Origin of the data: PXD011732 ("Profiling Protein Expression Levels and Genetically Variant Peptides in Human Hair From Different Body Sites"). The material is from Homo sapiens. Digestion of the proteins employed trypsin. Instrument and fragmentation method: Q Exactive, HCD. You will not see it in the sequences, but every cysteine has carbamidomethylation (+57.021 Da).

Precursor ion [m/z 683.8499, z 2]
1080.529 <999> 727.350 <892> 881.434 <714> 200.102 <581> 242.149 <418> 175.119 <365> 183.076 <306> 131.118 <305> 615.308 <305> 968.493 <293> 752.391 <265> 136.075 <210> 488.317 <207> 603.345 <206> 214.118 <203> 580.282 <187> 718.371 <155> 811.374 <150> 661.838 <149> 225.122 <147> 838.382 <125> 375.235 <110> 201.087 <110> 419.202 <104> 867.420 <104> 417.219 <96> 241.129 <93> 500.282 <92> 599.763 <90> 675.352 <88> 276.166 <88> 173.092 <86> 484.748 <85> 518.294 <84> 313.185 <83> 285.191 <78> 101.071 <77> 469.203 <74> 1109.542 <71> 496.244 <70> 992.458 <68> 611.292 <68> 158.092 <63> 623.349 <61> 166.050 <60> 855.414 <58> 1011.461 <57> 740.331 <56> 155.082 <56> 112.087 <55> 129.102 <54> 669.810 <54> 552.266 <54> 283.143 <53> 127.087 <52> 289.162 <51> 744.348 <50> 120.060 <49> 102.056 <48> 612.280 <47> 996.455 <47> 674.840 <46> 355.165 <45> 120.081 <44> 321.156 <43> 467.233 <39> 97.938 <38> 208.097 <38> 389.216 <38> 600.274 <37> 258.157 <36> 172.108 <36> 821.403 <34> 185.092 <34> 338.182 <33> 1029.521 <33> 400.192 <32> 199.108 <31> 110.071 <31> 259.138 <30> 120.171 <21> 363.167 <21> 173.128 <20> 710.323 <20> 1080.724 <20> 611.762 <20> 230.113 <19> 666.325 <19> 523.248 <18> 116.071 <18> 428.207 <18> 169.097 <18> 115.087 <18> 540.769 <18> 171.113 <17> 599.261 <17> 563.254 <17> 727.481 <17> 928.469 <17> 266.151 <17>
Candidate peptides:
  TRLEN[Deamidated]EIATYR 99%
Modified residues: deamidation on N5 | Theoretical neutral mass: 1365.6888 Da | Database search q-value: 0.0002 | Protein match: Keratin, type I cuticular Ha8 (KRT38, O76015) | Position in protein: 395-405 | Residues whose order the peaks leave open: T1-R2, I7-A8
Fragment assignments: 102.056: Imm-E | 112.087: Imm-R-NH3 | 136.075: Imm-Y | 158.092: y1-NH3+ | 175.119: y1+ | 241.129: b2-NH3+ | 258.157: b2+ | 321.156: y2-NH3+ | 338.182: y2+ | 500.282: b4+ | 615.308: b5+ | 623.349: y5+ | 674.840: prec-H2O++ | 744.348: b6+ | 752.391: y6+ | 867.420: y7+ | 928.469: b8+ | 996.455: y8+ | 1029.521: b9+ | 1109.542: y9+